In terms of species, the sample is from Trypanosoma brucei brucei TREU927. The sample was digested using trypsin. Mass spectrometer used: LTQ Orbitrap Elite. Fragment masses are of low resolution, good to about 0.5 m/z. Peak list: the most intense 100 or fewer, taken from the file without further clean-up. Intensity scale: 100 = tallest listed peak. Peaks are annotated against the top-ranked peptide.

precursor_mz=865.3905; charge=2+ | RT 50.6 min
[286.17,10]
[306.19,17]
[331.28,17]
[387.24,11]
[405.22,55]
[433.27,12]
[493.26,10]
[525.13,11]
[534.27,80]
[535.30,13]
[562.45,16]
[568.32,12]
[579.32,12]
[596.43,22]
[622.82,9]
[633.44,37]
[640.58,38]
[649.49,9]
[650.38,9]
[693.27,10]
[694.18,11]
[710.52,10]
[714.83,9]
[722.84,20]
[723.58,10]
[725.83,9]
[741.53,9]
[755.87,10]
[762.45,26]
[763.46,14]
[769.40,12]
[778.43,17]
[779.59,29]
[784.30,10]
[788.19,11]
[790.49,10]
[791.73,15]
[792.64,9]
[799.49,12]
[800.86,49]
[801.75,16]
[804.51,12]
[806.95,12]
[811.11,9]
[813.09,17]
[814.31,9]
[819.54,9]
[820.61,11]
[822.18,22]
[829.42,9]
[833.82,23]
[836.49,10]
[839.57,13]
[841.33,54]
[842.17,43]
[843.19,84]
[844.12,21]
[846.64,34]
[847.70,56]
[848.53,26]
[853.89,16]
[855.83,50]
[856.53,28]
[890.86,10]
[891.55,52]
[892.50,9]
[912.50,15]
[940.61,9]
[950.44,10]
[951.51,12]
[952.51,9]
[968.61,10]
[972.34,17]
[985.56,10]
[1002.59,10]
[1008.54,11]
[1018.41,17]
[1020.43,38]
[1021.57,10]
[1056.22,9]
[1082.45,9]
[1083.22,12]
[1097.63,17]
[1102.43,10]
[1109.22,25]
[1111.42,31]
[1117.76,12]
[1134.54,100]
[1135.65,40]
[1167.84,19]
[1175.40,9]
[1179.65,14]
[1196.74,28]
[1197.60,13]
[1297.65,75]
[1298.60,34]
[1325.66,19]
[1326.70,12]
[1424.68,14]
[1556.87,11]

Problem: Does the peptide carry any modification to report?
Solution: None.

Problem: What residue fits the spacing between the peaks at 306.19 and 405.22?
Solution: The interval measures 99.03 and matches valine (V), residue mass 99.07.

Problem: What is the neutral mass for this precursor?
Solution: That works out to 1728.766 Da: (m/z − 1.00728) × 2.

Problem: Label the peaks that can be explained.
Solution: [(306.19, "y2 +MR"), (405.22, "y3 +V"), (534.27, "y4 +E"), (633.44, "y5 +V"), (762.45, "y6 +E"), (891.55, "y7 +E"), (1020.43, "y8 +E"), (1134.54, "y9 +N"), (1297.65, "y10 +Y"), (649.49, "y10^2"), (722.84, "y11^2 +F"), (779.59, "y12^2 +L"), (286.17, "b3 +GDL"), (433.27, "b4 +F"), (596.43, "b5 +Y"), (710.52, "b6 +N"), (839.57, "b7 +E"), (968.61, "b8 +E"), (1097.63, "b9 +E"), (1196.74, "b10 +V"), (1325.66, "b11 +E"), (1424.68, "b12 +V"), (387.24, "y3-H2O"), (693.27, "b6-NH3"), (950.44, "b8-H2O"), (951.51, "b8-NH3"), (856.53, "p-H2O^2"), (535.30, "y4 M+1"), (763.46, "y6 M+1"), (892.50, "y7 M+1"), (952.51, "b8-NH3 M+1"), (1021.57, "y8 M+1"), (1135.65, "y9 M+1"), (1197.60, "b10 M+1"), (1298.60, "y10 M+1"), (1326.70, "b11 M+1")]

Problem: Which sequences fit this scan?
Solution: {"GDLFYNEEEVEVMR": 0.99}

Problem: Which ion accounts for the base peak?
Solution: m/z 1134.54, ion y9, the last 9 residues (NEEEVEVMR), charge 1+.

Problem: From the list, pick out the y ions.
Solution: y2, y3, y4, y5, y6, y7, y8, y9, y10, y11 and y12.